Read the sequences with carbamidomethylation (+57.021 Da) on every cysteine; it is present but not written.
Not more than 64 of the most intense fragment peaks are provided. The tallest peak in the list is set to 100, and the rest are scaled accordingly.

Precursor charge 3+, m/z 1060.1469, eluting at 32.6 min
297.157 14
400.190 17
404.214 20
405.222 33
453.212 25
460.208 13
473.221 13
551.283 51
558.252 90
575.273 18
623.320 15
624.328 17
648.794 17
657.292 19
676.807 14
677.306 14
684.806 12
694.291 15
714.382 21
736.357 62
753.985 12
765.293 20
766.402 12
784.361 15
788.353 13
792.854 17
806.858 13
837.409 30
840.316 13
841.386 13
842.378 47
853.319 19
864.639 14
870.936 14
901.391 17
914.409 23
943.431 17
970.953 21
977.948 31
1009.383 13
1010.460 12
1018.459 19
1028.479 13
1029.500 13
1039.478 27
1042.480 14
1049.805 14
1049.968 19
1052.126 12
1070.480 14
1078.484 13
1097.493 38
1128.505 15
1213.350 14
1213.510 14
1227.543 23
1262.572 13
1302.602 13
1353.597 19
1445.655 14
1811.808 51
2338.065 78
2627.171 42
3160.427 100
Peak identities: 404.214 y4, 551.283 y5 +F, 736.357 y8 +GGA, 837.409 y9 +T, 1039.478 y11 +DS, 648.794 y14++ +AEG, 970.953 y21++, 1049.968 y23++ +SA, 2338.065 y26 +PAA, 1262.572 y28++ +DA, 400.190 b5, 558.252 b7 +AS, 1811.808 b21, 1078.484 y12-H2O, 1302.602 y29-NH3++, 453.212 b6-H2O
Ranked matches:
1. GSTGPASPDAPAASANPYAGAAAEGDSTGGAFDAKA [0.90]
Elemental formula: C133H200N38O53
Precursor mass error: +2.1 ppm
Backbone bonds with an ion: 13 of 35
Taxon: Caulobacter vibrioides
Residues whose order the peaks leave open: G1-P5, A6-S7, D9-A10, P11-A13, S14-A15, N16-A21, A23-G25, D26-S27, G29-A31, D33-A36

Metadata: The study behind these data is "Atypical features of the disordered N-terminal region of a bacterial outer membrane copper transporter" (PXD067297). The sample originates from Caulobacter vibrioides NA1000. Sample conditions: strain: NA1000; medium: PYE. Digestion protease: trypsin. The mass spectrometer was timsTOF Pro.